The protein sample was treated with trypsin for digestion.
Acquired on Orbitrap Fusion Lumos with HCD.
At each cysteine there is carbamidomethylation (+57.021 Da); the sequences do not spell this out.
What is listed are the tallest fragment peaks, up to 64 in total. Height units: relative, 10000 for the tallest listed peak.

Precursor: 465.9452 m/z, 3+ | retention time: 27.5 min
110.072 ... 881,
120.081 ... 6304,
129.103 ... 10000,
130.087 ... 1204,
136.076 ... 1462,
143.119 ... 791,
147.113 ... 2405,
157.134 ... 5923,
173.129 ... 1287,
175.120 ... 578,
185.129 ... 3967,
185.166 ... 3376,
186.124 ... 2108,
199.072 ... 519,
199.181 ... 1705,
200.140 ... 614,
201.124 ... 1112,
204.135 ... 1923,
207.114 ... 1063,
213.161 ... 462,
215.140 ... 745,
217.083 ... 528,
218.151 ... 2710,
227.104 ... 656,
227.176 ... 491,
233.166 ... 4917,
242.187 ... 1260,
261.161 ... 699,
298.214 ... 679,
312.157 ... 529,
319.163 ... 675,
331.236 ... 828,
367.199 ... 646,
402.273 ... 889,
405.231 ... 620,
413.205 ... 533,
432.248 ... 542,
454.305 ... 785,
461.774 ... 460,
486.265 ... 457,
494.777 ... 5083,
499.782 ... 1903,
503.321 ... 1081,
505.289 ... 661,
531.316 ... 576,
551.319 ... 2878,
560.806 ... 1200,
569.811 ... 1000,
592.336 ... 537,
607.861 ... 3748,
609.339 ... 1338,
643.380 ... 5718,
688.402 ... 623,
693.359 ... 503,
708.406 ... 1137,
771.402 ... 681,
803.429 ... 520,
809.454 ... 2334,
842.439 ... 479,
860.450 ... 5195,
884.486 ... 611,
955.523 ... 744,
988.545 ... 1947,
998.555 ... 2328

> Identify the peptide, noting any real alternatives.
{"VIGKPEIQVIDGK": "99%"}

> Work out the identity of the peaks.
147.113 y1, 204.135 y2, 319.163 y3, 432.248 y4, 531.316 y5, 998.555 y9, 499.782 y9++, 592.336 y11++, 213.161 b2, 129.103 y1-H2O, 130.087 y1-NH3, 186.124 y2-H2O, 185.166 a2, 242.187 a3

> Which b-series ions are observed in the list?
b2.

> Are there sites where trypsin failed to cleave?
None.

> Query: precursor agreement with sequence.
Calculated m/z: 465.9450; error: +0.3 ppm.